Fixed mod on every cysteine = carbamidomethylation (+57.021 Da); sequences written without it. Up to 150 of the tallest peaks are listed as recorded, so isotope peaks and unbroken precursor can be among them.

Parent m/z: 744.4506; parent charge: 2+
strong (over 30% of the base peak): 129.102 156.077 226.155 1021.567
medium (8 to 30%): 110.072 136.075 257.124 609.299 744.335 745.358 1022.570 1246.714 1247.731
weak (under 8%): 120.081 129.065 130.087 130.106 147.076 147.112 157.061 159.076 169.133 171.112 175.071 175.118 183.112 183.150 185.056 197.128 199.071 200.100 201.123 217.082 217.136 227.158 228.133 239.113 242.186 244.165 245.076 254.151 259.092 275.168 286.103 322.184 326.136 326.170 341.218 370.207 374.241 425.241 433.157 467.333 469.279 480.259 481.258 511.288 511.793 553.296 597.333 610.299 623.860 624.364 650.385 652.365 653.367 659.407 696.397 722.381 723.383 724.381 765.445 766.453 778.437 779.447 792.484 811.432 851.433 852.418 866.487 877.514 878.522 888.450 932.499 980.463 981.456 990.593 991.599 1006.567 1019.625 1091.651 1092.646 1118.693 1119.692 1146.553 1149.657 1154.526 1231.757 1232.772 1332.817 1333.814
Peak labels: 156.077 -> y1 +H | 257.124 -> y2 +T | 370.207 -> y3 +I | 469.279 -> y4 +V | 597.333 -> y5 +Q | 696.397 -> y6 +V | 811.432 -> y7 +D | 1021.567 -> y9 +PI | 511.288 -> y9++ | 1149.657 -> y10 +K | 1246.714 -> y11 +P | 623.860 -> y11++ | 242.186 -> b2 +LK | 467.333 -> b4 +PK | 792.484 -> b7 +PID | 1019.625 -> b9 +VQ | 1118.693 -> b10 +V | 1231.757 -> b11 +I | 1332.817 -> b12 +T | 239.113 -> y2-H2O | 326.170 -> int PID | 341.218 -> int QVI | 425.241 -> int PIDV | 553.296 -> int PIDVQ | 650.385 -> int PKPIDV | 652.365 -> int PIDVQV | 110.072 -> immonium H | 511.793 -> y9++ isotope | 624.364 -> y11++ isotope | 653.367 -> int PIDVQV isotope | 1022.570 -> y9 isotope | 1119.692 -> b10 isotope | 1333.814 -> b12 isotope
Best hit: LKPKPIDVQVITH [near certain]
PTMs: none; Chemical formula: C69H118N18O18; Calculated mass: 1486.8871 Da; Error: -0.3 ppm; Explained intensity: 40%; Backbone bonds with an ion: 10 of 12; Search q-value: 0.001; From protein: Actin-related protein 3 (Actr3, Q99JY9); Protein positions: 358-370; Taxon: Mus musculus; Specificity: one end was not made by the enzyme; Residues whose order the peaks leave open: L1-K2, P5-I6

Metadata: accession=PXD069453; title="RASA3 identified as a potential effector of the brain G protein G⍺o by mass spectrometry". The sample under study is from Mus musculus. The study asks whether activated Gαo directly binds effector proteins in the brain. Gαo complexes were immunopurified from mouse brain lysates pretreated with GDP or GTPγS, with control IgG immunoprecipitations as negative controls, in triplicate, and analysed by LC-MS/MS to find proteins enriched with active Gαo. The sample: material: whole brain lysate immunoprecipitate; treatment: control IgG IP; extract: gel plug in-gel tryptic digest. Digestion was done with trypsin. The instrument in this experiment was Q Exactive Plus.